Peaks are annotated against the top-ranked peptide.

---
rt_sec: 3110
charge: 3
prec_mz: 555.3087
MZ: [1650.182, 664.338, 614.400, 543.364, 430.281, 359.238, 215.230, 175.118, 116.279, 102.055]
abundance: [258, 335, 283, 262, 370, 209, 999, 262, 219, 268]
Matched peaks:
102.055,immonium E
175.118,y1
359.238,y3
430.281,y4
543.364,y5
614.400,y6
664.338,b7
Suggested sequence: VAHGIGEVSEAALALAR
Certainty: probable
Alternatives: nothing close
Intensity explained: 57%; Measured neutral mass: 1662.904 Da; Stretches of unproven order: V1-E7, V8-A11, L15-A16

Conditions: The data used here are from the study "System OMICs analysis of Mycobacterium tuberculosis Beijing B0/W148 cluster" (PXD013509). Species sampled: Mycobacterium tuberculosis. Experimental condition: material: cells; medium: Middlebrook 7H9 with OADC; extract: whole-cell lysate, in-gel trypsin digest. The protein sample was treated with trypsin for digestion. Spectrometer: Q Exactive.